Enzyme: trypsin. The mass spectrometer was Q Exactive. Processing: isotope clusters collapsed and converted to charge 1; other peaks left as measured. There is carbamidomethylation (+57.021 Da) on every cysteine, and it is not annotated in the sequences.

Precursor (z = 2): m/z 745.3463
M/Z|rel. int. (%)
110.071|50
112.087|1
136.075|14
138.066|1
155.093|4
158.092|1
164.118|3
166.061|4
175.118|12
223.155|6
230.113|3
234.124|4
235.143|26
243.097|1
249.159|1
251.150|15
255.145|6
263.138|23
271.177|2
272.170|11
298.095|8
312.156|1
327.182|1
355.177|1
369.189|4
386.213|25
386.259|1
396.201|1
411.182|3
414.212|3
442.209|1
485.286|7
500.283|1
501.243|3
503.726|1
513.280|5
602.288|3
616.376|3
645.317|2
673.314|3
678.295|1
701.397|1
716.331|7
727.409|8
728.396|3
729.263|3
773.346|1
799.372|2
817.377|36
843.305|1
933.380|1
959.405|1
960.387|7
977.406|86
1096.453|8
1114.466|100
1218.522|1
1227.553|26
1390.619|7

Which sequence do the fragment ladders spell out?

Given a precursor m/z of 745.3463 and a charge of 2+, the neutral mass equals 1488.678 Da.

The y-ion series, read from the C-terminus, with a start of 19.018 (water plus a proton):
y1 175.118: +156.100 = R
y2 272.170: +97.052 = P
y3 386.213: +114.043 = N
y4 501.243: +115.030 = D
y5 602.288: +101.045 = T
y6 716.331: +114.043 = N
y7 817.377: +101.046 = T
y8 977.406: +160.029 = C(+57.02)
y9 1114.466: +137.060 = H
y10 1227.553: +113.087 = L/I
y11 1390.619: +163.066 = Y
From the last y ion up to MH+: 99.07 = V

From the N-terminus, the b series, with one proton (1.007) as its origin:
b2 263.138: +262.131 = a gap that could be V + Y
b4 513.280: +250.142 = a gap that could be H + L/I
b5 673.314: +160.034 = C(+57.02)
b 1218.522: +545.208 = residues not identified by this step
What is left from the last b ion to MH+ less water: 253.15 = a gap that could be P + R

The match is VYLHCTNTDNPR (calculated mass 1488.678 Da). The steps do not tell L from I, so the letters chosen there are not shown by the ladders.

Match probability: 99%
Ion assignments: y1 at 175.12; y2 at 272.17; y3 at 386.21; y4 at 501.24; y5 at 602.29; y6 at 716.33; y7 at 817.38; y8 at 977.41; y9 at 1114.47; y10 at 1227.55; y11 at 1390.62; b2 at 263.14; b4 at 513.28; b5 at 673.31; b10 at 1218.52; y1-NH3 at 158.09; y2-NH3 at 255.15; y3-NH3 at 369.19; y7-H2O at 799.37; y8-H2O at 959.41; y8-NH3 at 960.39; y9-H2O at 1096.45; a2 at 235.14; a4 at 485.29; a5 at 645.32; int. LH-CO at 223.16; int. LH at 251.15; int. HC at 298.10; int. LHC at 411.18; int. YLH at 414.21; imm H at 110.07; imm R-NH3 at 112.09; imm Y at 136.08